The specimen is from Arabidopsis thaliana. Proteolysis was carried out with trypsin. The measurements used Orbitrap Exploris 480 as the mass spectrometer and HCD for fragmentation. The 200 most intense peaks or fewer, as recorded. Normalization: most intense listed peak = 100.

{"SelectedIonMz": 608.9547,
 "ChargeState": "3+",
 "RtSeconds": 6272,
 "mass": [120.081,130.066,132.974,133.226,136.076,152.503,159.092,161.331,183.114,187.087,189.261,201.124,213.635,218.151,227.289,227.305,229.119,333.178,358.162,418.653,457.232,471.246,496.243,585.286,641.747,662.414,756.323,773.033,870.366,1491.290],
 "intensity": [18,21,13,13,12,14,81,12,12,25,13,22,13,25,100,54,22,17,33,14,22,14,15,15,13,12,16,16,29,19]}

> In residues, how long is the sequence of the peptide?
Its length is 15 residues.

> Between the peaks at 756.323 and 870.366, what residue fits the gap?
Observed difference: 114.043. Matching residue: asparagine (N). Residue mass: 114.043.

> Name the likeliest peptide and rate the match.
IDEIVQAWNEMYDAK [near certain]

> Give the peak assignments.
218.151 -> y2 | 333.178 -> y3 | 496.243 -> y4 | 756.323 -> y6 | 870.366 -> y7 | 229.119 -> b2 | 358.162 -> b3 | 471.246 -> b4 | 201.124 -> a2 | 457.232 -> DEIV internal | 136.076 -> Y immonium | 159.092 -> W immonium

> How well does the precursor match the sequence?
Using the theoretical m/z of 608.9539, one obtains an error of +1.2 ppm.

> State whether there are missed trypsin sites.
Missed cleavages: none.